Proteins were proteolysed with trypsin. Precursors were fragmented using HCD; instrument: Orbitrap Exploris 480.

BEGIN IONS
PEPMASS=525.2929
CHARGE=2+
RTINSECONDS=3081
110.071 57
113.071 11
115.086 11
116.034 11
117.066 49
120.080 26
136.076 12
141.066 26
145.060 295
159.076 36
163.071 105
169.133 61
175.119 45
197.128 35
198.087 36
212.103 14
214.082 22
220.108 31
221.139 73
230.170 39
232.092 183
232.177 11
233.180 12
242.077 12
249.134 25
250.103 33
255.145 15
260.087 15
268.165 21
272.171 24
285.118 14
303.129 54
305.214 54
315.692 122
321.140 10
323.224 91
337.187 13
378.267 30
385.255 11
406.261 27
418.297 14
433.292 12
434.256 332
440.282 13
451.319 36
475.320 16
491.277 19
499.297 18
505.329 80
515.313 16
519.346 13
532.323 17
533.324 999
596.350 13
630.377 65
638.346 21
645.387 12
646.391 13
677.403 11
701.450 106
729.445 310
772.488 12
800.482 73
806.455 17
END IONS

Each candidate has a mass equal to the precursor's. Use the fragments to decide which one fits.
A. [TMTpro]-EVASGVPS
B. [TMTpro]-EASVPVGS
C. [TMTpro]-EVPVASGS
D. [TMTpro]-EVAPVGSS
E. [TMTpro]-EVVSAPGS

C, i.e. [TMTpro]-EVPVASGS.

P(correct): 99%
Peak identities: 533.32 b(2), 434.26 b(1), 729.45 b(4), 145.06 y(2)-H2O, 232.09 y(3)-H2O, 701.45 a(4), 163.07 y(2), 505.33 a(2), 800.48 b(5), 630.38 b(3), 169.13 internal VP-CO, 305.21 tag ion, 303.13 y(4)-H2O, 159.08 internal AS, 197.13 internal VP, 250.10 y(3), 406.26 a(1), 141.07 internal AS-H2O, 268.17 internal PVA, 515.31 b(2)-H2O, 772.49 a(5), 321.14 y(4)